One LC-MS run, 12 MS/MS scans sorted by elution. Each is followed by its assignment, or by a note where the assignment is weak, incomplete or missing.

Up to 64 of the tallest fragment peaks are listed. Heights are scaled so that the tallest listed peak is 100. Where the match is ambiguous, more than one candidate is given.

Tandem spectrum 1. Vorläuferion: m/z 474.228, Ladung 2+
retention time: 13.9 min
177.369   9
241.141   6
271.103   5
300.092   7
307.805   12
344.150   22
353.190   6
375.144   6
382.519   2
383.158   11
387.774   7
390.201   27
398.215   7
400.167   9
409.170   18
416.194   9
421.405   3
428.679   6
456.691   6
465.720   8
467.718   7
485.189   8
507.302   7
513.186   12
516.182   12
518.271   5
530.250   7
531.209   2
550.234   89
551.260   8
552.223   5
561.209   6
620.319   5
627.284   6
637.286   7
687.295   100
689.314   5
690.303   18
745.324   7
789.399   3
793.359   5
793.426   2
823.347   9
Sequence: unidentified

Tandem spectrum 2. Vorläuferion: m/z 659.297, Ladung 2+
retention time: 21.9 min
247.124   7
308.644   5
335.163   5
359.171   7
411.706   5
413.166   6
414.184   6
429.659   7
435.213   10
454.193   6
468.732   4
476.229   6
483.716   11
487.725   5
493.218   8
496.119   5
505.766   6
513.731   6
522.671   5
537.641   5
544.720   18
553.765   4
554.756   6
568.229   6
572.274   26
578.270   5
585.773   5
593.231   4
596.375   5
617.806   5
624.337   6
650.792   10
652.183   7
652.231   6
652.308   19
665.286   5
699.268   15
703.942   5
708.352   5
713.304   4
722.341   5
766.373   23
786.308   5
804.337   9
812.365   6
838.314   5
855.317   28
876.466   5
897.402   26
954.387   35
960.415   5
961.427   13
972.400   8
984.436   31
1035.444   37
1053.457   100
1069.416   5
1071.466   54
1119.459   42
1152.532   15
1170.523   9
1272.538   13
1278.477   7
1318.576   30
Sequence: VVC(+57.02)GVHNMSSVE
Confidence: very high
Matched peaks:
247.124   7 = y2
308.644   5 = ?
335.163   5 = ?
359.171   7 = b3
411.706   5 = ?
413.166   6 = ?
414.184   6 = ?
429.659   7 = ?
435.213   10 = ?
454.193   6 = ?
468.732   4 = ?
476.229   6 = ?
483.716   11 = b9-18(2+)
487.725   5 = ?
493.218   8 = ?
496.119   5 = ?
505.766   6 = ?
513.731   6 = ?
522.671   5 = ?
537.641   5 = ?
544.720   18 = ?
553.765   4 = ?
554.756   6 = ?
568.229   6 = ?
572.274   26 = ?
578.270   5 = ?
585.773   5 = b11(2+)
593.231   4 = ?
596.375   5 = ?
617.806   5 = ?
624.337   6 = ?
650.792   10 = precursor-17(2+)
652.183   7 = ?
652.231   6 = ?
652.308   19 = ?
665.286   5 = ?
699.268   15 = ?
703.942   5 = ?
708.352   5 = ?
713.304   4 = ?
722.341   5 = ?
766.373   23 = b7
786.308   5 = y7-17
804.337   9 = ?
812.365   6 = ?
838.314   5 = ?
855.317   28 = ?
876.466   5 = ?
897.402   26 = b8
954.387   35 = ?
960.415   5 = ?
961.427   13 = ?
972.400   8 = ?
984.436   31 = b9
1035.444   37 = ?
1053.457   100 = b10-18
1069.416   5 = ?
1071.466   54 = b10
1119.459   42 = y10
1152.532   15 = b11-18
1170.523   9 = b11
1272.538   13 = ?
1278.477   7 = ?
1318.576   30 = ?

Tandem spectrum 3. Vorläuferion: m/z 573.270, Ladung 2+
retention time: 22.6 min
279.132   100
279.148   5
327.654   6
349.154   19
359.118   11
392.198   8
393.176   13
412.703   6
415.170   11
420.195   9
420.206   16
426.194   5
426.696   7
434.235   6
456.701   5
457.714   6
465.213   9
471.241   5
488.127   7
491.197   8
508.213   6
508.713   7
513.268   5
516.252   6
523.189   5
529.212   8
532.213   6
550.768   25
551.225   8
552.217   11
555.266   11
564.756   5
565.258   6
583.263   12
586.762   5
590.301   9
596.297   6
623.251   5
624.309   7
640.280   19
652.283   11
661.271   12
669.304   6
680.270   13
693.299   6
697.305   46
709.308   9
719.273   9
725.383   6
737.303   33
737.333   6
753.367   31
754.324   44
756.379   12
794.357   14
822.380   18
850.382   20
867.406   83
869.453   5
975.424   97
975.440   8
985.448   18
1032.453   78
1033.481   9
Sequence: IGPGQHYNPY
Confidence: very high
Matched peaks:
279.132   100 = y2
279.148   5 = ?
327.654   6 = ?
349.154   19 = ?
359.118   11 = ?
392.198   8 = ?
393.176   13 = y3
412.703   6 = ?
415.170   11 = internal HYN
420.195   9 = internal PGQH
420.206   16 = ?
426.194   5 = ?
426.696   7 = ?
434.235   6 = ?
456.701   5 = ?
457.714   6 = ?
465.213   9 = ?
471.241   5 = ?
488.127   7 = ?
491.197   8 = ?
508.213   6 = y9-17(2+)
508.713   7 = y9-17(2+) iso1
513.268   5 = ?
516.252   6 = ?
523.189   5 = ?
529.212   8 = ?
532.213   6 = ?
550.768   25 = ?
551.225   8 = ?
552.217   11 = ?
555.266   11 = ?
564.756   5 = precursor-17(2+)
565.258   6 = precursor-17(2+) iso1
583.263   12 = internal PGQHY
586.762   5 = ?
590.301   9 = b6
596.297   6 = ?
623.251   5 = ?
624.309   7 = ?
640.280   19 = ?
652.283   11 = ?
661.271   12 = ?
669.304   6 = ?
680.270   13 = ?
693.299   6 = y5
697.305   46 = internal PGQHYN
709.308   9 = ?
719.273   9 = ?
725.383   6 = ?
737.303   33 = ?
737.333   6 = ?
753.367   31 = b7
754.324   44 = ?
756.379   12 = ?
794.357   14 = ?
822.380   18 = ?
850.382   20 = b8-17
867.406   83 = b8
869.453   5 = ?
975.424   97 = ?
975.440   8 = y8
985.448   18 = ?
1032.453   78 = y9
1033.481   9 = ?

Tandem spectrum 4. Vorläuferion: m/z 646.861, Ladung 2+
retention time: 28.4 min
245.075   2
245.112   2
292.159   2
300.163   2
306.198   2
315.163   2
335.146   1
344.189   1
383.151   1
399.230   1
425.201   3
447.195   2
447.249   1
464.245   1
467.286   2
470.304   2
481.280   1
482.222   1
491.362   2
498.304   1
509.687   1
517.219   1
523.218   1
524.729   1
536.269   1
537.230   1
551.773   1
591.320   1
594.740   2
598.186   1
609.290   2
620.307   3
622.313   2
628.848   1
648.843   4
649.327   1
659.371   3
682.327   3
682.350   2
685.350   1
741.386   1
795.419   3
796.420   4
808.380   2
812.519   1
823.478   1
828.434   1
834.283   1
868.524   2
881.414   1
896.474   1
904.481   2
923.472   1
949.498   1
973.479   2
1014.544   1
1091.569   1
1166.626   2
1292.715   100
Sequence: not identified

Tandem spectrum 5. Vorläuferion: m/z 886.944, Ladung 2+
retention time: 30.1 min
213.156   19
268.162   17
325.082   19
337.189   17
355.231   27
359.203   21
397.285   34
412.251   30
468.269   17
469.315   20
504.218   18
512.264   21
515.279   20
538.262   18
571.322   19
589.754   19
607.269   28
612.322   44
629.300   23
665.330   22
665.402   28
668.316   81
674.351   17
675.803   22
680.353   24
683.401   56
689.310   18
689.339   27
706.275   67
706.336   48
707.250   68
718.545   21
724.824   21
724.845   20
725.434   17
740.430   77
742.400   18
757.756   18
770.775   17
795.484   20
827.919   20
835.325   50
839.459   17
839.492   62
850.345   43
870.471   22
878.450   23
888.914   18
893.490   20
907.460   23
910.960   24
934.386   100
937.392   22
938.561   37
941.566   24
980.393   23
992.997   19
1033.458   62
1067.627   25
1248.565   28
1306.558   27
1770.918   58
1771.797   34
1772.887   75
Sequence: VLIAAGSGAVVQ(+0.98)PC(+57.02)GGC(+57.02)R
Confidence: moderate
Matched peaks:
213.156   19 = b2
268.162   17 = ?
325.082   19 = ?
337.189   17 = ?
355.231   27 = ?
359.203   21 = ?
397.285   34 = b4
412.251   30 = ?
468.269   17 = ?
469.315   20 = ?
504.218   18 = ?
512.264   21 = ?
515.279   20 = ?
538.262   18 = ?
571.322   19 = ?
589.754   19 = ?
607.269   28 = ?
612.322   44 = ?
629.300   23 = ?
665.330   22 = ?
665.402   28 = ?
668.316   81 = ?
674.351   17 = ?
675.803   22 = ?
680.353   24 = ?
683.401   56 = ?
689.310   18 = ?
689.339   27 = ?
706.275   67 = y6
706.336   48 = ?
707.250   68 = ?
718.545   21 = ?
724.824   21 = ?
724.845   20 = ?
725.434   17 = ?
740.430   77 = b9
742.400   18 = ?
757.756   18 = ?
770.775   17 = ?
795.484   20 = ?
827.919   20 = ?
835.325   50 = y7
839.459   17 = ?
839.492   62 = b10
850.345   43 = ?
870.471   22 = ?
878.450   23 = ?
888.914   18 = ?
893.490   20 = ?
907.460   23 = ?
910.960   24 = ?
934.386   100 = y8
937.392   22 = ?
938.561   37 = b11
941.566   24 = ?
980.393   23 = ?
992.997   19 = ?
1033.458   62 = y9
1067.627   25 = b12
1248.565   28 = y12
1306.558   27 = ?
1770.918   58 = ?
1771.797   34 = ?
1772.887   75 = precursor

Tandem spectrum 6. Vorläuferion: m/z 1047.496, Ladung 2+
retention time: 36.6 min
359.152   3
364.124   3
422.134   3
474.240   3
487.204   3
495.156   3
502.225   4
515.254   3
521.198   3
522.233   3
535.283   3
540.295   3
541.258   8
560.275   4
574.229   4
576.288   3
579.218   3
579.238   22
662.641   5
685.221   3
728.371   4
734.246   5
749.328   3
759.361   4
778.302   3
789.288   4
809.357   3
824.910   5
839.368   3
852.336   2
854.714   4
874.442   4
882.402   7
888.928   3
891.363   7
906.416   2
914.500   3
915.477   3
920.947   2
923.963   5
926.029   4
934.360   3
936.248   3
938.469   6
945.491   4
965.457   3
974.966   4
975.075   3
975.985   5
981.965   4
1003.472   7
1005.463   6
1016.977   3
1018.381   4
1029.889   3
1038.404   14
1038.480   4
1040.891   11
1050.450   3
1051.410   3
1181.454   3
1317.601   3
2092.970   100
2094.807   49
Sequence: VSDGISSEDIGKFPSENIAE
Confidence: moderate
Matched peaks:
359.152   3 = b4
364.124   3 = ?
422.134   3 = ?
474.240   3 = ?
487.204   3 = ?
495.156   3 = ?
502.225   4 = ?
515.254   3 = ?
521.198   3 = ?
522.233   3 = ?
535.283   3 = ?
540.295   3 = ?
541.258   8 = b6-18
560.275   4 = ?
574.229   4 = ?
576.288   3 = ?
579.218   3 = ?
579.238   22 = ?
662.641   5 = ?
685.221   3 = ?
728.371   4 = ?
734.246   5 = ?
749.328   3 = ?
759.361   4 = y7
778.302   3 = ?
789.288   4 = ?
809.357   3 = ?
824.910   5 = b16(2+)
839.368   3 = ?
852.336   2 = ?
854.714   4 = ?
874.442   4 = ?
882.402   7 = ?
888.928   3 = ?
891.363   7 = ?
906.416   2 = y8
914.500   3 = ?
915.477   3 = ?
920.947   2 = ?
923.963   5 = ?
926.029   4 = ?
934.360   3 = ?
936.248   3 = ?
938.469   6 = b18(2+)
945.491   4 = ?
965.457   3 = b19-17(2+)
974.966   4 = ?
975.075   3 = ?
975.985   5 = ?
981.965   4 = ?
1003.472   7 = b10
1005.463   6 = ?
1016.977   3 = ?
1018.381   4 = ?
1029.889   3 = ?
1038.404   14 = ?
1038.480   4 = precursor-18(2+)
1040.891   11 = ?
1050.450   3 = ?
1051.410   3 = ?
1181.454   3 = ?
1317.601   3 = ?
2092.970   100 = ?
2094.807   49 = ?

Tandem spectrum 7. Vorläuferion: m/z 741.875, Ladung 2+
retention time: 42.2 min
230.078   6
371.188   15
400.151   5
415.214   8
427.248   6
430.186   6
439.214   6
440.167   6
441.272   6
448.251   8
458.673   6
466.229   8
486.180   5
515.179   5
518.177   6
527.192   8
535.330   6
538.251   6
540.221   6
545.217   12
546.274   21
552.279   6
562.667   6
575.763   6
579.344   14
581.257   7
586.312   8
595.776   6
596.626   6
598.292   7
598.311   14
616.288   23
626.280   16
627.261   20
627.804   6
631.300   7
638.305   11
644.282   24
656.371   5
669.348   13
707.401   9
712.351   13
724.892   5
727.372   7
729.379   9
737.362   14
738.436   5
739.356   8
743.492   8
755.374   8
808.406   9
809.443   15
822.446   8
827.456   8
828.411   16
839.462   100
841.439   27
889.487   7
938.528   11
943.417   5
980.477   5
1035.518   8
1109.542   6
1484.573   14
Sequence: DSINDVPGPITLAGN
Confidence: moderate
Matched peaks:
230.078   6 = ?
371.188   15 = ?
400.151   5 = ?
415.214   8 = ?
427.248   6 = ?
430.186   6 = b4
439.214   6 = ?
440.167   6 = ?
441.272   6 = ?
448.251   8 = ?
458.673   6 = ?
466.229   8 = ?
486.180   5 = ?
515.179   5 = ?
518.177   6 = ?
527.192   8 = ?
535.330   6 = ?
538.251   6 = ?
540.221   6 = ?
545.217   12 = b5
546.274   21 = ?
552.279   6 = ?
562.667   6 = ?
575.763   6 = ?
579.344   14 = internal PGPITL
581.257   7 = ?
586.312   8 = ?
595.776   6 = ?
596.626   6 = ?
598.292   7 = ?
598.311   14 = ?
616.288   23 = a6
626.280   16 = b6-18
627.261   20 = b6-17
627.804   6 = ?
631.300   7 = ?
638.305   11 = ?
644.282   24 = b6
656.371   5 = ?
669.348   13 = ?
707.401   9 = ?
712.351   13 = ?
724.892   5 = ?
727.372   7 = ?
729.379   9 = ?
737.362   14 = ?
738.436   5 = ?
739.356   8 = ?
743.492   8 = ?
755.374   8 = ?
808.406   9 = ?
809.443   15 = ?
822.446   8 = y9-17
827.456   8 = ?
828.411   16 = ?
839.462   100 = y9
841.439   27 = ?
889.487   7 = ?
938.528   11 = y10
943.417   5 = ?
980.477   5 = ?
1035.518   8 = ?
1109.542   6 = b11
1484.573   14 = ?

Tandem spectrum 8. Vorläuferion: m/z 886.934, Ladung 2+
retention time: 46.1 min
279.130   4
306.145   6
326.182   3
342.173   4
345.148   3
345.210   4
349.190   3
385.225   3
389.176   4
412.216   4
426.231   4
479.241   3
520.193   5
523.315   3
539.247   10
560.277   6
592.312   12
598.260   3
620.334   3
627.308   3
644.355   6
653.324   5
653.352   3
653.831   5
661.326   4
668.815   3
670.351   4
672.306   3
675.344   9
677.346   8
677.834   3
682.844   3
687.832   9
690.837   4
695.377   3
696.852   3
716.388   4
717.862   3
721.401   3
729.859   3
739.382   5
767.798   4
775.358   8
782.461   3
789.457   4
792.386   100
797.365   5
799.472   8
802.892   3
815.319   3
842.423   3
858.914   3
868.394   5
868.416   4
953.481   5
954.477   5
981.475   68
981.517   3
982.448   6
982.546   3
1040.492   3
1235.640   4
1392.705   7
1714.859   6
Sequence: RDYQSFAIPGVASTFN
Confidence: moderate
Matched peaks:
279.130   4 = ?
306.145   6 = internal SFA
326.182   3 = ?
342.173   4 = ?
345.148   3 = ?
345.210   4 = ?
349.190   3 = ?
385.225   3 = ?
389.176   4 = ?
412.216   4 = ?
426.231   4 = ?
479.241   3 = ?
520.193   5 = ?
523.315   3 = ?
539.247   10 = y5
560.277   6 = ?
592.312   12 = ?
598.260   3 = ?
620.334   3 = ?
627.308   3 = ?
644.355   6 = ?
653.324   5 = b12(2+)
653.352   3 = ?
653.831   5 = b12(2+) iso1
661.326   4 = ?
668.815   3 = ?
670.351   4 = ?
672.306   3 = ?
675.344   9 = ?
677.346   8 = ?
677.834   3 = ?
682.844   3 = ?
687.832   9 = b13-18(2+)
690.837   4 = ?
695.377   3 = ?
696.852   3 = b13(2+)
716.388   4 = ?
717.862   3 = ?
721.401   3 = ?
729.859   3 = ?
739.382   5 = ?
767.798   4 = ?
775.358   8 = y8-17
782.461   3 = ?
789.457   4 = ?
792.386   100 = y8
797.365   5 = b6
799.472   8 = ?
802.892   3 = ?
815.319   3 = ?
842.423   3 = ?
858.914   3 = ?
868.394   5 = b7
868.416   4 = ?
953.481   5 = a8
954.477   5 = a8 iso1
981.475   68 = b8
981.517   3 = ?
982.448   6 = ?
982.546   3 = ?
1040.492   3 = ?
1235.640   4 = ?
1392.705   7 = b13
1714.859   6 = ?

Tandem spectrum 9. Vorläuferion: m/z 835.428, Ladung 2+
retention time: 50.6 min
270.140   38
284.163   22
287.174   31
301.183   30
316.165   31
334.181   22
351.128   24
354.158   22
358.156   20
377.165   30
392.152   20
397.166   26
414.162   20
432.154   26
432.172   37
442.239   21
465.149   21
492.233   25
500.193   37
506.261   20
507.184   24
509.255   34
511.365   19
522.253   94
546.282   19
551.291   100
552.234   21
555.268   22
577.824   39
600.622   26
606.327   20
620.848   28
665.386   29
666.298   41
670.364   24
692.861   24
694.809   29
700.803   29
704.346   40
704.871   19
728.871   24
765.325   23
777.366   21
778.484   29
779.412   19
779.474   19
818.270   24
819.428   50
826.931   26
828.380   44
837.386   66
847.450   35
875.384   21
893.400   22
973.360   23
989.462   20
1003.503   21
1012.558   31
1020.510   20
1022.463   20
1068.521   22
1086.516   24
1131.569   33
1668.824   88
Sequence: SQDTINSFLINVYR
Confidence: low
Matched peaks:
270.140   38 = ?
284.163   22 = ?
287.174   31 = ?
301.183   30 = ?
316.165   31 = ?
334.181   22 = ?
351.128   24 = ?
354.158   22 = ?
358.156   20 = ?
377.165   30 = ?
392.152   20 = ?
397.166   26 = ?
414.162   20 = b4-18
432.154   26 = ?
432.172   37 = b4
442.239   21 = ?
465.149   21 = ?
492.233   25 = ?
500.193   37 = ?
506.261   20 = ?
507.184   24 = ?
509.255   34 = ?
511.365   19 = ?
522.253   94 = ?
546.282   19 = ?
551.291   100 = y4
552.234   21 = ?
555.268   22 = ?
577.824   39 = ?
600.622   26 = ?
606.327   20 = ?
620.848   28 = ?
665.386   29 = ?
666.298   41 = ?
670.364   24 = y11(2+)
692.861   24 = ?
694.809   29 = ?
700.803   29 = ?
704.346   40 = ?
704.871   19 = ?
728.871   24 = ?
765.325   23 = ?
777.366   21 = ?
778.484   29 = ?
779.412   19 = ?
779.474   19 = ?
818.270   24 = ?
819.428   50 = ?
826.931   26 = precursor-17(2+)
828.380   44 = ?
837.386   66 = ?
847.450   35 = ?
875.384   21 = b8-18
893.400   22 = b8
973.360   23 = ?
989.462   20 = b9-17
1003.503   21 = ?
1012.558   31 = ?
1020.510   20 = ?
1022.463   20 = ?
1068.521   22 = ?
1086.516   24 = ?
1131.569   33 = ?
1668.824   88 = ?

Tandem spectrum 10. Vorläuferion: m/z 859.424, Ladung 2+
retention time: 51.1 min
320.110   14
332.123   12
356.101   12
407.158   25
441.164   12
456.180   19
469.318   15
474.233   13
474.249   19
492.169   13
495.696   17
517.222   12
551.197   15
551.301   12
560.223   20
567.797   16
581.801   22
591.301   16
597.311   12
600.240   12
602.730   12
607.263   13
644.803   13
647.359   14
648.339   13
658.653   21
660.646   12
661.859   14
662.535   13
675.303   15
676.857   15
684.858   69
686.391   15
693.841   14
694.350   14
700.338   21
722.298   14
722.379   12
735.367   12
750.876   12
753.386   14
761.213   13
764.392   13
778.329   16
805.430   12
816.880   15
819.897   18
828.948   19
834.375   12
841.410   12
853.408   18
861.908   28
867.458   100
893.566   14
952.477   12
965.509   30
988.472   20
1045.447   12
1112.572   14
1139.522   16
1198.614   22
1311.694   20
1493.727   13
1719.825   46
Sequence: KPDANVLEPFSLGMAE
Confidence: low
Matched peaks:
320.110   14 = ?
332.123   12 = y3-18
356.101   12 = ?
407.158   25 = y4
441.164   12 = ?
456.180   19 = ?
469.318   15 = ?
474.233   13 = ?
474.249   19 = b9-17(2+)
492.169   13 = ?
495.696   17 = ?
517.222   12 = ?
551.197   15 = ?
551.301   12 = ?
560.223   20 = ?
567.797   16 = ?
581.801   22 = ?
591.301   16 = b11-17(2+)
597.311   12 = ?
600.240   12 = ?
602.730   12 = ?
607.263   13 = ?
644.803   13 = ?
647.359   14 = ?
648.339   13 = ?
658.653   21 = ?
660.646   12 = ?
661.859   14 = ?
662.535   13 = ?
675.303   15 = ?
676.857   15 = ?
684.858   69 = b13(2+)
686.391   15 = ?
693.841   14 = ?
694.350   14 = ?
700.338   21 = ?
722.298   14 = ?
722.379   12 = ?
735.367   12 = ?
750.876   12 = ?
753.386   14 = ?
761.213   13 = ?
764.392   13 = ?
778.329   16 = ?
805.430   12 = ?
816.880   15 = ?
819.897   18 = ?
828.948   19 = ?
834.375   12 = ?
841.410   12 = ?
853.408   18 = ?
861.908   28 = ?
867.458   100 = b8
893.566   14 = ?
952.477   12 = ?
965.509   30 = ?
988.472   20 = ?
1045.447   12 = ?
1112.572   14 = ?
1139.522   16 = ?
1198.614   22 = b11
1311.694   20 = b12
1493.727   13 = ?
1719.825   46 = ?

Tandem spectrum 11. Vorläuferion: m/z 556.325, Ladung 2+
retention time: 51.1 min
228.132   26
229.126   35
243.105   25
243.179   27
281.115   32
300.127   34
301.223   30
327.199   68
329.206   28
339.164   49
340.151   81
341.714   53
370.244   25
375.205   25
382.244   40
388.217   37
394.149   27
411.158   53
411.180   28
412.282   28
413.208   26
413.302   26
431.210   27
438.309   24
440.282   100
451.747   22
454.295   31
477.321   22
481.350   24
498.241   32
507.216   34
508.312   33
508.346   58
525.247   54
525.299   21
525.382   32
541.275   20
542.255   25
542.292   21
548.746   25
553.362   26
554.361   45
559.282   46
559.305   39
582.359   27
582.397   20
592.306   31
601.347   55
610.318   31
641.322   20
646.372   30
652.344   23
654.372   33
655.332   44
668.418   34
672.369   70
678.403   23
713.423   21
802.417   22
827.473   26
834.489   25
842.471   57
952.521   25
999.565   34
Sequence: GVIGILGGANQI
Confidence: low
Matched peaks:
228.132   26 = internal LGG
229.126   35 = ?
243.105   25 = internal GAN
243.179   27 = ?
281.115   32 = ?
300.127   34 = internal GGAN
301.223   30 = ?
327.199   68 = b4
329.206   28 = ?
339.164   49 = ?
340.151   81 = ?
341.714   53 = ?
370.244   25 = ?
375.205   25 = ?
382.244   40 = ?
388.217   37 = ?
394.149   27 = ?
411.158   53 = ?
411.180   28 = ?
412.282   28 = ?
413.208   26 = ?
413.302   26 = ?
431.210   27 = ?
438.309   24 = ?
440.282   100 = b5
451.747   22 = ?
454.295   31 = ?
477.321   22 = ?
481.350   24 = ?
498.241   32 = ?
507.216   34 = ?
508.312   33 = ?
508.346   58 = ?
525.247   54 = ?
525.299   21 = ?
525.382   32 = ?
541.275   20 = ?
542.255   25 = y6-17
542.292   21 = ?
548.746   25 = ?
553.362   26 = b6
554.361   45 = ?
559.282   46 = y6
559.305   39 = ?
582.359   27 = ?
582.397   20 = ?
592.306   31 = ?
601.347   55 = ?
610.318   31 = ?
641.322   20 = ?
646.372   30 = ?
652.344   23 = ?
654.372   33 = ?
655.332   44 = y7-17
668.418   34 = ?
672.369   70 = y7
678.403   23 = ?
713.423   21 = ?
802.417   22 = ?
827.473   26 = ?
834.489   25 = b10-18
842.471   57 = y9
952.521   25 = ?
999.565   34 = ?

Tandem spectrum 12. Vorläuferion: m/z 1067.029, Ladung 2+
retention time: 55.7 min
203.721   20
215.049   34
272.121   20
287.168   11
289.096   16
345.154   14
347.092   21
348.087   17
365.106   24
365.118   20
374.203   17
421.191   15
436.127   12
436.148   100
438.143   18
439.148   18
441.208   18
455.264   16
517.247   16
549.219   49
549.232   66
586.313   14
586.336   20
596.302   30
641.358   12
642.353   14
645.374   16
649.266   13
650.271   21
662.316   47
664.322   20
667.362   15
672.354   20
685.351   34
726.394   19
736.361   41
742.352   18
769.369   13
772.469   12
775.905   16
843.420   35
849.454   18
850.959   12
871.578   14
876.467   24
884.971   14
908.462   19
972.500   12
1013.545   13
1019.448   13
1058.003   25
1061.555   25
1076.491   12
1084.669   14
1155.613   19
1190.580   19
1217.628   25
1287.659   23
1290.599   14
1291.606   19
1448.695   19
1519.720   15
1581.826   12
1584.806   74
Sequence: VEAASGVAGTTLDDALLIAC(+57.02)GE
Confidence: high
Matched peaks:
203.721   20 = ?
215.049   34 = ?
272.121   20 = internal EAA
287.168   11 = ?
289.096   16 = internal AC(+57.02)G
345.154   14 = ?
347.092   21 = ?
348.087   17 = ?
365.106   24 = ?
365.118   20 = ?
374.203   17 = ?
421.191   15 = ?
436.127   12 = ?
436.148   100 = y4
438.143   18 = ?
439.148   18 = ?
441.208   18 = ?
455.264   16 = ?
517.247   16 = ?
549.219   49 = ?
549.232   66 = y5
586.313   14 = ?
586.336   20 = ?
596.302   30 = b7-18
641.358   12 = ?
642.353   14 = ?
645.374   16 = ?
649.266   13 = ?
650.271   21 = ?
662.316   47 = y6
664.322   20 = ?
667.362   15 = ?
672.354   20 = ?
685.351   34 = b8
726.394   19 = ?
736.361   41 = ?
742.352   18 = ?
769.369   13 = ?
772.469   12 = ?
775.905   16 = ?
843.420   35 = b10
849.454   18 = ?
850.959   12 = ?
871.578   14 = ?
876.467   24 = ?
884.971   14 = ?
908.462   19 = ?
972.500   12 = ?
1013.545   13 = ?
1019.448   13 = ?
1058.003   25 = precursor-18(2+)
1061.555   25 = ?
1076.491   12 = y10
1084.669   14 = ?
1155.613   19 = ?
1190.580   19 = ?
1217.628   25 = ?
1287.659   23 = ?
1290.599   14 = ?
1291.606   19 = ?
1448.695   19 = y14
1519.720   15 = y15
1581.826   12 = ?
1584.806   74 = b17

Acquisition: Sampled organism(s): Caulobacter vibrioides NA1000. Caulobacter vibrioides strains with mutated or truncated PcoB (outer membrane copper transporter) and PcoA were compared by proteomics of periplasmic/outer membrane fractions. The study asks how the PcoB N-terminal domain affects PcoA and PcoB abundance and stability. Periplasmic/OM extraction with Zwittergent, FASP digestion with trypsin or trypsin/Glu-C, nanoElute C18 column, timsTOF Pro PASEF, Mascot search. Sample details: strain: NA1000; medium: PYE. Proteolytic enzyme: trypsin. Instrument = timsTOF Pro.